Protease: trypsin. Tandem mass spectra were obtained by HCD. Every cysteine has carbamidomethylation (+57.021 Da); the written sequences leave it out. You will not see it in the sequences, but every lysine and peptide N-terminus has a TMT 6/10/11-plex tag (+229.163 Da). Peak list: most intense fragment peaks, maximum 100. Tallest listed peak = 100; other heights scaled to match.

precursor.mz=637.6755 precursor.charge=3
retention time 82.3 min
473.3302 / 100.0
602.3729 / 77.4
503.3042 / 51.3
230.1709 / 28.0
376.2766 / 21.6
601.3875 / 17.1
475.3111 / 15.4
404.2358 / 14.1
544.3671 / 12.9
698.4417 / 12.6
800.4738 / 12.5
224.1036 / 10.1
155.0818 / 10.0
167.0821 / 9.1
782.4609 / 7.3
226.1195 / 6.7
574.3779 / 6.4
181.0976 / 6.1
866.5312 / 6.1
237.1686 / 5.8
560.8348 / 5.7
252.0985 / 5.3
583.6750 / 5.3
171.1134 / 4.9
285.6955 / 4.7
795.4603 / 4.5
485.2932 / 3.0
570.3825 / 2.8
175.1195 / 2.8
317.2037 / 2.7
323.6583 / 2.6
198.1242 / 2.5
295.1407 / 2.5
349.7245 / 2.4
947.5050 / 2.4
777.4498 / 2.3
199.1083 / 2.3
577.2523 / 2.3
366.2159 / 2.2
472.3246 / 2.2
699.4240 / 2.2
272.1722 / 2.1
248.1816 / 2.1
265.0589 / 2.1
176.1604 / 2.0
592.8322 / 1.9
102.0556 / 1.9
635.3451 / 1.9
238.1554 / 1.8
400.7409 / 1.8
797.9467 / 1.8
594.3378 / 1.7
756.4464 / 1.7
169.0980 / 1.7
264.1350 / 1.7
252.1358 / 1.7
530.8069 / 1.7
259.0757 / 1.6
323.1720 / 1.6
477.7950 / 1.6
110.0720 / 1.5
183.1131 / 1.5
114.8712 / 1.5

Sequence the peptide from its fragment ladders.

For the precursor at m/z 637.6755 in charge state 3+, the neutral mass is 1910.005 Da.

Series: y; read from: C-terminus; start: water plus a proton (19.018):
y1 376.2766: +357.2588 = K(+229.16)
y2 473.3302: +97.0536 = P
y3 544.3671: +71.0369 = A
y4 601.3875: +57.0204 = G
y5 698.4417: +97.0542 = P
What remains between the final y ion and the whole peptide (MH+)? 1212.57 = a stretch of undetermined residues

b ladder from the N-terminus, baseline proton = 1.007:
b1 317.2037: +316.1964 = S with the terminal +229.16
b2 404.2358: +87.0321 = S
b3 503.3042: +99.0684 = V
b4 602.3729: +99.0687 = V
b5 699.4240: +97.0511 = P
b6 800.4738: +101.0498 = T
b7 947.5050: +147.0312 = M(+15.99)

Given the precursor mass, the b ion at 947.5050 and the y ion at 698.4417 break bonds that are 266.07 apart: a stretch of undetermined residues

Together the steps give SSVVPTM(ox)<266.07>PGAPK, with each open stretch written as its mass.

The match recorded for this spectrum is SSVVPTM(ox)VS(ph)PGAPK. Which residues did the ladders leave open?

Gap 266.07 -> VS(ph) (266.067)
Calculated mass 1909.999 Da; observed 1910.005 Da.

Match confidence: 99%
Assigned peaks: 376.2766 = y1+; 473.3302 = y2+; 237.1686 = y2++; 544.3671 = y3+; 601.3875 = y4+; 698.4417 = y5+; 349.7245 = y5++; 317.2037 = b1+; 404.2358 = b2+; 503.3042 = b3+; 602.3729 = b4+; 699.4240 = b5+; 800.4738 = b6+; 947.5050 = b7+; 866.5312 = y7-H3PO4+; 485.2932 = b3-H2O+; 782.4609 = b6-H2O+; 475.3111 = a3+; 574.3779 = a4+; 155.0818 = internal-PG; 169.0980 = internal-AP; 171.1134 = internal-PT-CO; 181.0976 = internal-PT-H2O; 199.1083 = internal-PT; 226.1195 = internal-PGA; 265.0589 = internal-S(ph)P; 323.1720 = internal-PGAP; 230.1709 = whole tag